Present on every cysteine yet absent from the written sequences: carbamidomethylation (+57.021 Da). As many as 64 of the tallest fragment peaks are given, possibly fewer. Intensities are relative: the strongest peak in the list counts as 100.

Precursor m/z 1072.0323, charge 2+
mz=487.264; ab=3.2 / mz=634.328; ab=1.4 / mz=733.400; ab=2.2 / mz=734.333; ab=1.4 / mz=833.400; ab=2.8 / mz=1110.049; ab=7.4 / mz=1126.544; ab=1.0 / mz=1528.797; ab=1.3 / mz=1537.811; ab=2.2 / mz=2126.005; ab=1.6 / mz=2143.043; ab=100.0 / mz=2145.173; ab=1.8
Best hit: VFEDDKVLAFMDVFPQSR
How sure: 0.90
Modified residues: none
Calculated mass: 2142.0456 Da
Error: +2.1 ppm
Matched intensity: 90%
Organism: Caulobacter vibrioides
Neutral mass: 2142.050 Da
Order not fixed by the main ion series: V1-D5, L8-A9, F10-D12, P15-R18
Peak identities: 487.264 is y4; 634.328 is y5; 733.400 is y6; 734.333 is b6; 833.400 is b7; 1126.544 is y9; 1537.811 is y13; 2143.043 is p

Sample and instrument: The material is from Caulobacter vibrioides NA1000. Conditions of this sample: strain: NA1000; material: whole cells. The sample was digested using trypsin. Instrument: timsTOF Pro.